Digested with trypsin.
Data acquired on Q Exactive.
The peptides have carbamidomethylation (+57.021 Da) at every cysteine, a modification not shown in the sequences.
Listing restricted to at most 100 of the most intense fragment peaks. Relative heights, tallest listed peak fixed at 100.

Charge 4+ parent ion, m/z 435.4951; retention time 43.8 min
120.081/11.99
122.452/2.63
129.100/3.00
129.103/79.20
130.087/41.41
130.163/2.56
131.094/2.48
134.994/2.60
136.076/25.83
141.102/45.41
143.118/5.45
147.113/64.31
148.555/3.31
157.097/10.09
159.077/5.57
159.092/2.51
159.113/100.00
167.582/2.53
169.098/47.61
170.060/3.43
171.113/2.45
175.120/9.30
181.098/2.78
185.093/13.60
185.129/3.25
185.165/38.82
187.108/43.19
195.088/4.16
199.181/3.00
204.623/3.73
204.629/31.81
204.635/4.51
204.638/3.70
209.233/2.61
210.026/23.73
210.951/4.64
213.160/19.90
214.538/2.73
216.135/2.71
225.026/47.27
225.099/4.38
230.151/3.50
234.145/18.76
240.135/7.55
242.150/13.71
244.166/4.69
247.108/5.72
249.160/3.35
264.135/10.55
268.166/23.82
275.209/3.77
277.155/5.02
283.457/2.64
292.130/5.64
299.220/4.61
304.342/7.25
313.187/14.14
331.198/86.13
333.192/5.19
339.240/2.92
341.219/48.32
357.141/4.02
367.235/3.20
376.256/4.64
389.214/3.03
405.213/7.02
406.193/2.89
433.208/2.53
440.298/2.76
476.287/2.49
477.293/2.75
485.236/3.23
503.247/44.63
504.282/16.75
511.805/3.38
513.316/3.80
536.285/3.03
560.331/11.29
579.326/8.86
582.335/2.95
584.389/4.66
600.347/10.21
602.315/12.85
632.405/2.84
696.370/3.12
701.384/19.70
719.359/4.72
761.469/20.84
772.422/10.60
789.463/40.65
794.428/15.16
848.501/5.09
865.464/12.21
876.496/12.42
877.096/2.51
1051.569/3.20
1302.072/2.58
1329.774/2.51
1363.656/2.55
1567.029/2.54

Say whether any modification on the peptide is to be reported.
No, there is none to report.

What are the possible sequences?
1) VIQYLASVAGHSHTKK (0.99)

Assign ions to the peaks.
129.103 y1-H2O | 130.087 y1-NH3 | 136.076 immonium Y | 147.113 y1 | 185.165 a2 | 213.160 b2 | 275.209 y2 | 341.219 b3 | 376.256 y3 | 405.213 int. IQY | 476.287 a4 | 504.282 b4 | 513.316 y4 | 582.335 y5-H2O | 600.347 y5 | 794.428 y7 | 865.464 y8 | 1051.569 y10